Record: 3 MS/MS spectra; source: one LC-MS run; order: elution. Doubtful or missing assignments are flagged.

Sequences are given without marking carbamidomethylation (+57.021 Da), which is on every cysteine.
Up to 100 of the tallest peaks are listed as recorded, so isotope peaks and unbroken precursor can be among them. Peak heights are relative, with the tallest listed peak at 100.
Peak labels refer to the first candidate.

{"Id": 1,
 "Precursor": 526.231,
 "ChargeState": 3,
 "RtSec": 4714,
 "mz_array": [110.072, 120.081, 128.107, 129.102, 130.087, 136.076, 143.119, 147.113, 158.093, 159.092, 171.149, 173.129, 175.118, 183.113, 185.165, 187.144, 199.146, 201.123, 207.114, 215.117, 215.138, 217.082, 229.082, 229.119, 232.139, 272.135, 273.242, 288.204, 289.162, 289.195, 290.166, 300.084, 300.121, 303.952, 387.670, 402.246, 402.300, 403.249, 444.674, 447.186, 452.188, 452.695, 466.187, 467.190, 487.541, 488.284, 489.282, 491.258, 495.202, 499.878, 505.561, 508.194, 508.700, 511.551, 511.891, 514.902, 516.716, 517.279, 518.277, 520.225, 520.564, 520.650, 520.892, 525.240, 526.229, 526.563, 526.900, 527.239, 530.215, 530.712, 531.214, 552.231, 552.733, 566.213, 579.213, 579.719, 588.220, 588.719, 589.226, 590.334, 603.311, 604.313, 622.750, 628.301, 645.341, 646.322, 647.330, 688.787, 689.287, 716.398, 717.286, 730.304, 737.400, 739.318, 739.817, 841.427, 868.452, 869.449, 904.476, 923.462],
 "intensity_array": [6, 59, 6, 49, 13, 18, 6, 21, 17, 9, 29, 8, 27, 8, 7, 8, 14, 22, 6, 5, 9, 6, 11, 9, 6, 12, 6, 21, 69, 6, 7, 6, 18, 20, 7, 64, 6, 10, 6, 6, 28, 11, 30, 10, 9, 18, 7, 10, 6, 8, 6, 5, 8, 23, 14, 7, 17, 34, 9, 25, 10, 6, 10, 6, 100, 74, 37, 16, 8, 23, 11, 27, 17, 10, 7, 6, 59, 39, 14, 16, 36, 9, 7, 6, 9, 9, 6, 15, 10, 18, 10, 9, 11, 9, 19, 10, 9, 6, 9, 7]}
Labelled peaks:
175.12 → y1
232.14 → y2
289.16 → y3
402.25 → y4
517.28 → y5
646.32 → y6
530.22 → y9++
688.79 → y11++
739.32 → y12++
201.12 → b2
158.09 → y1-NH3
215.12 → y2-NH3
272.14 → y3-NH3
628.30 → y6-H2O
730.30 → y12-H2O++
183.11 → b2-H2O
173.13 → a2
520.23 → p-H2O+++
526.23 → p+++
120.08 → F immonium
159.09 → W immonium
290.17 → y3 13C
403.25 → y4 13C
518.28 → y5 13C
520.56 → p-H2O+++ 13C
526.56 → p+++ 13C
526.90 → p+++ 13C2
527.24 → p+++ 13C3
647.33 → y6 13C
689.29 → y11++ 13C
Best match: VTMWVFEEDIGGR with a calcium ion in place of two protons (+37.947 Da) (unlocalised) (prob. 0.90)
Observed mass: 1575.671 Da

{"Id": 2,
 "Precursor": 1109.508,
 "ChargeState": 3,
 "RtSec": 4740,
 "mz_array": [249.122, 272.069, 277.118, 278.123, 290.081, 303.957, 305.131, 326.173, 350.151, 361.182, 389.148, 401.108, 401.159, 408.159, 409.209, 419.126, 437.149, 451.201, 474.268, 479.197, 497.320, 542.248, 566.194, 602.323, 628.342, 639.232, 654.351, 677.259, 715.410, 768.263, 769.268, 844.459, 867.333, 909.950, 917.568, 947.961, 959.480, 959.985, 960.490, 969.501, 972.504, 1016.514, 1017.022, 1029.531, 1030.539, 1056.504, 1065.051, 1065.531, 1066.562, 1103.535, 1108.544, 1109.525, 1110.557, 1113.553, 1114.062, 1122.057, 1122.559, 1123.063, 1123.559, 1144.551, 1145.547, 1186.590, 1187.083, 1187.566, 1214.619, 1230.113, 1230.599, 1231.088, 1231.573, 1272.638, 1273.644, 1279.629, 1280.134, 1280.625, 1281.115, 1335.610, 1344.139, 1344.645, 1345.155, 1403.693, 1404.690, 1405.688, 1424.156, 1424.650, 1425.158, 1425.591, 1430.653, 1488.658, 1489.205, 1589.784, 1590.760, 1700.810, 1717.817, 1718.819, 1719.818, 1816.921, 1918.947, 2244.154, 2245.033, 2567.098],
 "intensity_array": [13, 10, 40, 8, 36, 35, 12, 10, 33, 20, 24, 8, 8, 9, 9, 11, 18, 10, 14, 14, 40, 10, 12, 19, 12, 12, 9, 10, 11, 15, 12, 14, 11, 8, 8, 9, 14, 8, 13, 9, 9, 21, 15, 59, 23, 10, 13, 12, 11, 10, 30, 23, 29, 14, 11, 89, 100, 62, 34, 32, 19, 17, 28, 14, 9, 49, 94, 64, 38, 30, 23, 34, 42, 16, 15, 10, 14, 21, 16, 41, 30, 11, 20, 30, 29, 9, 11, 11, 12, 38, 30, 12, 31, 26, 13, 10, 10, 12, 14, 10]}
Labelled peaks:
361.18 → y3
474.27 → y4
602.32 → y5
715.41 → y6
844.46 → y7
972.50 → y8
1029.53 → y9
1144.55 → y10
1272.64 → y11
1403.69 → y12
1589.78 → y13
1717.82 → y14
1816.92 → y15
959.48 → y16++
1122.06 → y19++
1186.59 → y20++
1230.11 → y21++
1279.63 → y22++
1344.14 → y23++
1424.16 → y24++
1488.66 → y25++
350.15 → b3
479.20 → b4
639.23 → b5
768.26 → b6
867.33 → b7
1700.81 → y14-NH3
1113.55 → y19-NH3++
451.20 → a4
249.12 → FE-CO internal
272.07 → EC-H2O internal
277.12 → FE internal
290.08 → EC internal
326.17 → PDI internal
389.15 → CEV internal
408.16 → MFE internal
437.15 → FEC internal
566.19 → FECE internal
278.12 → FE internal 13C
769.27 → b6 13C
959.99 → y16++ 13C
960.49 → y16++ 13C2
1030.54 → y9 13C
1114.06 → y19-NH3++ 13C
1122.56 → y19++ 13C
1123.06 → y19++ 13C2
1123.56 → y19++ 13C3
1145.55 → y10 13C
1187.08 → y20++ 13C
1273.64 → y11 13C
1280.13 → y22++ 13C
1280.63 → y22++ 13C2
1344.65 → y23++ 13C
1345.16 → y23++ 13C2
1404.69 → y12 13C
1405.69 → y12 13C2
1424.65 → y24++ 13C
1425.16 → y24++ 13C2
1718.82 → y14 13C
1719.82 → y14 13C2
Best match: AMFECEVSEPDITVQWMKDGQELQIADR at M+1 (prob. 0.99)
Modified residues: only the fixed ones | Chemical formula: C142H221N37O49S3 | Bonds covered: 21 of 27 | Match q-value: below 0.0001 | Observed mass: 3325.502 Da (M+1 peak)

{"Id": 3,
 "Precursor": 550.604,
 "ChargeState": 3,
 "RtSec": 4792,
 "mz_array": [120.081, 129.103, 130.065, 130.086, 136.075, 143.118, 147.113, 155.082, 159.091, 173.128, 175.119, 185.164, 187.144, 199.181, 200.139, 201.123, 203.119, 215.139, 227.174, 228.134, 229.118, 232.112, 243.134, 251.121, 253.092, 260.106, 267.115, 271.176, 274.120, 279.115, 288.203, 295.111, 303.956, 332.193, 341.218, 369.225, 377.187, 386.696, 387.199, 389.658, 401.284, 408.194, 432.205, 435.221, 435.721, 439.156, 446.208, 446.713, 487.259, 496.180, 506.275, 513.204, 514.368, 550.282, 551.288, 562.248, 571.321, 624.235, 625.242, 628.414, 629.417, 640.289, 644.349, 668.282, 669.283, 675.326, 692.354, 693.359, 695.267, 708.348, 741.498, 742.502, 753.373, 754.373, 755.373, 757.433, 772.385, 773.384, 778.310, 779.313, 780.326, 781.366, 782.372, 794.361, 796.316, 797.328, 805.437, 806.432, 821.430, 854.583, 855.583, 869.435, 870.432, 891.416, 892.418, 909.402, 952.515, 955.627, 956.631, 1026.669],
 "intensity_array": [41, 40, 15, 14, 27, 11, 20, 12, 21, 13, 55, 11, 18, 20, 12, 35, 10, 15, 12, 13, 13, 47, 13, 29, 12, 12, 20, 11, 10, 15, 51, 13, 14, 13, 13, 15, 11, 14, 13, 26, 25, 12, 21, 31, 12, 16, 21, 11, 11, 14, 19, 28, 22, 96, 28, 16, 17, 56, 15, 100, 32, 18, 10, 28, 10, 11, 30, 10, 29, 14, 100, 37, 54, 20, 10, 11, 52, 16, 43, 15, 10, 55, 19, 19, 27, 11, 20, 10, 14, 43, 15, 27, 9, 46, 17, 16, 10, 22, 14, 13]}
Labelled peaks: no ion series assigned
Best match: none found
Observed mass: 1648.790 Da

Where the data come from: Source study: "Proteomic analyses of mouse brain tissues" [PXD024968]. Derived from Mus musculus. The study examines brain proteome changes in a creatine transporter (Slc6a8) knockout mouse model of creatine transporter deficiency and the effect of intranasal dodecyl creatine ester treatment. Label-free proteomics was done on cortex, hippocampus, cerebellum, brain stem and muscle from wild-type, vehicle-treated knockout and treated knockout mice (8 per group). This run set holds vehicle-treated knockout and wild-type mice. Proteins were proteolysed with trypsin. MS2 spectra: HCD, acquired on Q Exactive HF.